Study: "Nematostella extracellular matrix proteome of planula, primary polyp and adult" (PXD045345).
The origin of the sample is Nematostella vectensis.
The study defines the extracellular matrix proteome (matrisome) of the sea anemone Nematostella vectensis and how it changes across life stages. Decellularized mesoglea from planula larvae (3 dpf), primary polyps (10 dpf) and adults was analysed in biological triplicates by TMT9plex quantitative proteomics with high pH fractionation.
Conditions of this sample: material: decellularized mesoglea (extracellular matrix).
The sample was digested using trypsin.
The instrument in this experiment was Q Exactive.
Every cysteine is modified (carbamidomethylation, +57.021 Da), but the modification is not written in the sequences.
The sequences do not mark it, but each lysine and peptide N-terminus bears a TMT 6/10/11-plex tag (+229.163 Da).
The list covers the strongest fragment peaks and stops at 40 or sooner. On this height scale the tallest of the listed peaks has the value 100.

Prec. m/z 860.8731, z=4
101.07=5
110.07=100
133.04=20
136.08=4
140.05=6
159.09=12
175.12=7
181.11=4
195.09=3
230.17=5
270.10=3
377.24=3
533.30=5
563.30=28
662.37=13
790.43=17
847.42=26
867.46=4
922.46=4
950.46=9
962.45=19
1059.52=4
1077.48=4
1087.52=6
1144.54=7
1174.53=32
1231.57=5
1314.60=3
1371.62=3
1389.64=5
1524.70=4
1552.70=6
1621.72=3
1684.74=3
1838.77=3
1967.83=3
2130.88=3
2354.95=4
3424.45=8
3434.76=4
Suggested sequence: FADVQCHGSTGYCWCAHPDN(deam)GQEVTGTR
Estimated confidence: firm
Modifications: deamidation on N20 | Molecular formula: C141[13C]4H211N42[15N]O49S3 | Calculated monoisotopic mass: 3439.4607 Da | Mass error: +0.7 ppm | Explained intensity: 88% | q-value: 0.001
Marked peaks: 101.07 -> imm Q; 110.07 -> imm H; 133.04 -> imm C(cam); 136.08 -> imm Y; 159.09 -> imm W; 175.12 -> y1; 195.09 -> int(HG); 230.17 -> tag ion; 377.24 -> b1; 533.30 -> y5; 563.30 -> b3; 662.37 -> b4; 790.43 -> b5; 847.42 -> y8; 922.46 -> a6; 950.46 -> b6; 962.45 -> y9; 1059.52 -> a7; 1077.48 -> y10; 1087.52 -> b7; 1144.54 -> b8; 1174.53 -> y11; 1231.57 -> b9; 1314.60 -> b10-18; 1371.62 -> b11-18; 1389.64 -> b11; 1524.70 -> a12; 1552.70 -> b12